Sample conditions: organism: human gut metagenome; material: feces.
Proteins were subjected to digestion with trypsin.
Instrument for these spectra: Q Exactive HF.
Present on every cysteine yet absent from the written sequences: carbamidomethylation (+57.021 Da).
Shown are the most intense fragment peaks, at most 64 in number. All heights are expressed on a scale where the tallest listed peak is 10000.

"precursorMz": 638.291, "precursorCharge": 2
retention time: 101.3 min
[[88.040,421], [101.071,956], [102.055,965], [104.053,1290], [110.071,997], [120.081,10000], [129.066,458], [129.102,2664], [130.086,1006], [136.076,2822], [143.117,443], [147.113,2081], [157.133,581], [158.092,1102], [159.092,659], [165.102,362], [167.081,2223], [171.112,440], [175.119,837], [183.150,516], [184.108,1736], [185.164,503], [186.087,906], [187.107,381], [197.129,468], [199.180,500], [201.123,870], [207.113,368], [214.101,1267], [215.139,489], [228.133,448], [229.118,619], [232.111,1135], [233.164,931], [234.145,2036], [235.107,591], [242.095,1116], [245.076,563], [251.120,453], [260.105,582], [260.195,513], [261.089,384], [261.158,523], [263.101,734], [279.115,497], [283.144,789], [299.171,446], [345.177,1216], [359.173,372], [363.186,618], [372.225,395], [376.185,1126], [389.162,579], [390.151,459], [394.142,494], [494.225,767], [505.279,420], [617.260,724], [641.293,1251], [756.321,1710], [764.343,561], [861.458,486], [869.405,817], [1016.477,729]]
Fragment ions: y1 = 147.113; y2 = 234.145; y3 = 363.186; y4 = 494.225; y5 = 641.293; y6 = 756.321; y7 = 869.405; y8 = 1016.477; b2 = 260.105; y1-H2O = 129.102; y1-NH3 = 130.086; y3-H2O = 345.177; b2-H2O = 242.095; b3-H2O = 389.162; b3-NH3 = 390.151; b6-H2O = 764.343; a1 = 101.071; a2 = 232.111; internal LD-CO = 201.123; internal LD = 229.118; internal FL-CO = 233.164; internal DF-CO = 235.107; internal MF-CO = 251.120; internal ME = 261.089; internal FL = 261.158; internal DF = 263.101; internal MF = 279.115; internal FLD = 376.185; internal DFM = 394.142; imm(D) = 88.040; imm(E) = 102.055; imm(M) = 104.053; imm(F) = 120.081
Candidate sequences:
1. QMFLDFMESK (99%)
Molecular formula: C57H86N12O17S2; Calculated mass: 1274.5675 Da; Cleavages seen: 8 of 9; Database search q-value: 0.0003; Observed mass: 1274.567 Da; Residues the ladder does not order: Q1-M2